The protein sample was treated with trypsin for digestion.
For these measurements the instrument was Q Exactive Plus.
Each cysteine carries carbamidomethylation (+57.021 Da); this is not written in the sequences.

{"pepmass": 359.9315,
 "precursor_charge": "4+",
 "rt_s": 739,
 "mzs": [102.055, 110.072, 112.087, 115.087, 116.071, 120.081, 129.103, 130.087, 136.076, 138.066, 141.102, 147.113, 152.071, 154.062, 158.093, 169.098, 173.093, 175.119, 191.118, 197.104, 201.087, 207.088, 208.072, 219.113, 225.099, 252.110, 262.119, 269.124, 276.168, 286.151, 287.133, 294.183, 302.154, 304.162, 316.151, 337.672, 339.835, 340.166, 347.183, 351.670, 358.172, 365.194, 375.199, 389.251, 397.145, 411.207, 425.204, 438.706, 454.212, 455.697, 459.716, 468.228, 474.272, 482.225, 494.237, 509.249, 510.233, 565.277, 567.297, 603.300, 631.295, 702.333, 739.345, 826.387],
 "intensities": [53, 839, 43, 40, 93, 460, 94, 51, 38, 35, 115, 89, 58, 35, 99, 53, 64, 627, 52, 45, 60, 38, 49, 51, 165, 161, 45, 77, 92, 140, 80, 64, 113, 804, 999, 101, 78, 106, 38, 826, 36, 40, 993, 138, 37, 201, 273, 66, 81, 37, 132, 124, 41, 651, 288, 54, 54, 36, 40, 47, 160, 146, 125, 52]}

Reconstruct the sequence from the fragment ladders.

The precursor m/z of 359.9315 at charge 4+ translates to a neutral mass of 1435.697 Da.

y fragments, read from the C-terminus, starting with one water and one proton (19.018):
y1 175.119: +156.101 = R
y2 304.162: +129.043 = E
y3 375.199: +71.037 = A
y4 474.272: +99.073 = V
From the end of the y ladder to the whole peptide (MH+): 962.43 = an unresolved gap

b series read N-terminus first; origin at a proton (1.007):
b2 252.110: +251.103 = a mass that would fit H + N
b3 365.194: +113.084 = L/I
b4 494.237: +129.043 = E
b5 631.295: +137.058 = H
b6 702.333: +71.038 = A

Between the cleavages of b 702.333 and y 474.272, by the precursor mass: 261.11 = a mass that would fit F + N

The steps fix <251.103>LEHA<261.11>VAER, where a mass stands for residues that they leave open. Leu and Ile weigh the same, so both are written L.

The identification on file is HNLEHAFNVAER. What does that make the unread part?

HN weighs 251.102, for the gap of 251.103.
FN weighs 261.111, for the gap of 261.11.
Whole peptide: calculated 1435.696 Da, measured 1435.697.

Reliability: 99%
Peak assignments: 102.055 (imm. E), 110.072 (imm. H), 112.087 (imm. R-NH3), 120.081 (imm. F), 158.093 (y1-NH3), 173.093 (int AE-CO), 175.119 (y1), 191.118 (int AF-CO), 201.087 (int AE), 219.113 (int AF), 252.110 (b2), 262.119 (int FN), 286.151 (y2-H2O), 287.133 (y2-NH3), 304.162 (y2), 316.151 (b5^2), 347.183 (b3-H2O), 351.670 (b6^2), 365.194 (b3), 375.199 (y3), 425.204 (b7^2), 474.272 (y4), 482.225 (b8^2), 494.237 (b4), 603.300 (a5), 631.295 (b5), 702.333 (b6)
Probably co-isolated: LSHGDICFK (3+, m/z 359.51): 147.113 (y1), 294.183 (y2), 454.212 (y3), 510.233 (b5), 567.297 (y4), 739.345 (y6)